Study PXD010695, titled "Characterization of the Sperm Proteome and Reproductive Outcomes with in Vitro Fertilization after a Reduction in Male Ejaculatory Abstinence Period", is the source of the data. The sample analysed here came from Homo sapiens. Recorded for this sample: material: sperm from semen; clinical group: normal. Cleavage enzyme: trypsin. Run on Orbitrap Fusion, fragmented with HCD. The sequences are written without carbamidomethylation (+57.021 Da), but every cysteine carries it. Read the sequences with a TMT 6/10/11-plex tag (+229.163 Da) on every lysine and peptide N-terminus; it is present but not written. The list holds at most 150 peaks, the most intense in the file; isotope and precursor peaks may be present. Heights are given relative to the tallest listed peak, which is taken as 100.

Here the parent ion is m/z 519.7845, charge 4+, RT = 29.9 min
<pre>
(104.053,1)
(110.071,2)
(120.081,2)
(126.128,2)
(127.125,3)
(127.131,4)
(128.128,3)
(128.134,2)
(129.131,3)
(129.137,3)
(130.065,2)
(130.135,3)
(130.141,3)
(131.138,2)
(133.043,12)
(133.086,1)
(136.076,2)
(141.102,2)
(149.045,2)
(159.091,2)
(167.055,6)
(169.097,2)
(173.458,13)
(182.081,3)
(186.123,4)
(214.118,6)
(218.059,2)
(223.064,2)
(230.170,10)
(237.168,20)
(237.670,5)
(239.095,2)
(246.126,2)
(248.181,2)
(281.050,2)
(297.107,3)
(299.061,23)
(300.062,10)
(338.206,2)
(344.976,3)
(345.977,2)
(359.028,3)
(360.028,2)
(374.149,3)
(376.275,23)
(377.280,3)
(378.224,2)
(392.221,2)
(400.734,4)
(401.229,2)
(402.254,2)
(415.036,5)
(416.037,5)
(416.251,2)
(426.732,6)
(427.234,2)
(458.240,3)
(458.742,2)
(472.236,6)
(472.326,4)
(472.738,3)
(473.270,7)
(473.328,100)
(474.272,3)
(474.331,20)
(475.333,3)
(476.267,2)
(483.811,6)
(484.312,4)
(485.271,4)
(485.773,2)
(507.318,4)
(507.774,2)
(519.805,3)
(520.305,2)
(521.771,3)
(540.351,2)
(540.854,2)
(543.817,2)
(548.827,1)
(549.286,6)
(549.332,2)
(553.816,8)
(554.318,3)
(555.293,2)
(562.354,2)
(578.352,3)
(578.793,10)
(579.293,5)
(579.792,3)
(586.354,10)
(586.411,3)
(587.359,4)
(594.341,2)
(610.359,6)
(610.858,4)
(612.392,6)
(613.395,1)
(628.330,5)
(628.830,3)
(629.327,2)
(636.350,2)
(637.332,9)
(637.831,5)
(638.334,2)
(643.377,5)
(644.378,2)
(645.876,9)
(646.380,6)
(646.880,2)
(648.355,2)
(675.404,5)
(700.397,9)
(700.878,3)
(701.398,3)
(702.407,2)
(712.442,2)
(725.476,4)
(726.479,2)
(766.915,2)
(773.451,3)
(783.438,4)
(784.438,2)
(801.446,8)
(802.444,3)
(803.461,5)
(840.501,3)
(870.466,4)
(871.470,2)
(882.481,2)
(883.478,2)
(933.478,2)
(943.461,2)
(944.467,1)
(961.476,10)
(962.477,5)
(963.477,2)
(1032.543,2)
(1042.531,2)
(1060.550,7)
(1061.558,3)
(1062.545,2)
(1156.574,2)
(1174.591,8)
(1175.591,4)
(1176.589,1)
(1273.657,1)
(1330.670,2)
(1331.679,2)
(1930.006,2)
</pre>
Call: WGLGGTCVNVGCIPK (very high, 99%)
Matched intensity: 53%
Measured neutral mass: 2075.109 Da
Annotated peaks:
473.328 → y2
376.275 → y1
474.331 → y2 isotope
237.168 → y2^2
133.043 → immonium C(cam)
230.170 → whole tag
961.476 → b7
586.354 → b3
700.397 → b5
801.446 → b6
1174.591 → b9
1060.550 → b8
473.270 → b2
214.118 → int(VN)
237.670 → y2^2 isotope
643.377 → b4
803.461 → y5
962.477 → b7 isotope
783.438 → b6-H2O
1175.591 → b9 isotope
127.131 → reporter
186.123 → int(VN-CO)
587.359 → b3 isotope
128.128 → reporter
130.141 → reporter
377.280 → y1 isotope
129.137 → reporter
129.131 → reporter
701.398 → b5 isotope
802.444 → b6 isotope
127.125 → reporter
130.135 → reporter
374.149 → int(CVN)
1061.558 → b8 isotope
475.333 → y2 2nd isotope
773.451 → a6
586.411 → y3
474.272 → b2 isotope
644.378 → b4 isotope
128.134 → reporter
131.138 → reporter
963.477 → b7 2nd isotope
126.128 → reporter
218.059 → int(GC)
159.091 → immonium W
702.407 → b5 2nd isotope
1032.543 → a8
1330.670 → b11
784.438 → b6-H2O isotope
1331.679 → b11 isotope
1156.574 → b9-H2O
416.251 → b1
933.478 → a7
1042.531 → b8-H2O
943.461 → b7-H2O
1176.589 → b9 2nd isotope
944.467 → b7-H2O isotope
1273.657 → b10